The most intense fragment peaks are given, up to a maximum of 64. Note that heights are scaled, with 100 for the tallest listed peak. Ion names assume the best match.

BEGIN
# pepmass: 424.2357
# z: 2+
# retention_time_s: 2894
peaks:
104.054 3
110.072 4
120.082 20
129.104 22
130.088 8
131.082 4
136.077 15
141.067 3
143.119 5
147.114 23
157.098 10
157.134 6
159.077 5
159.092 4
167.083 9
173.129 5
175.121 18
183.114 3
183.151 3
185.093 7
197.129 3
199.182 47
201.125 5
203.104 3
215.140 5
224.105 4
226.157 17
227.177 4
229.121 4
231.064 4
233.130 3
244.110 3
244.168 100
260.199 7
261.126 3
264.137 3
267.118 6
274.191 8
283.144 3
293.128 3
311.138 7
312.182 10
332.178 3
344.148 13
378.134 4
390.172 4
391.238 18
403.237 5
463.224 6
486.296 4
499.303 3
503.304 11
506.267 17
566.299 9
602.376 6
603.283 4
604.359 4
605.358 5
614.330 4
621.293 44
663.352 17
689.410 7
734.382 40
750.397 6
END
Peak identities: y2 (244.168), a2 (199.182), y5 (621.293), y6 (734.382), y1 (147.114), y1-H2O (129.104), F immonium (120.082), y3 (391.238), y2-H2O (226.157), y4 (506.267), internal IDD (344.148), y1-NH3 (130.088), internal ID-CO (201.125), internal DD (231.064), internal DDF (378.134), b2 (227.177), internal ID (229.121), y5-H2O (603.283)
Peptide matches:
1. IIDDFPK (prob. 99%)
Modifications: none
Calculated monoisotopic mass: 846.4487 Da
Precursor error: +9.6 ppm
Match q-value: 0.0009
Measured neutral mass: 846.457 Da

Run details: The protease here was trypsin. The measurements used Orbitrap Fusion Lumos as the mass spectrometer and HCD for fragmentation.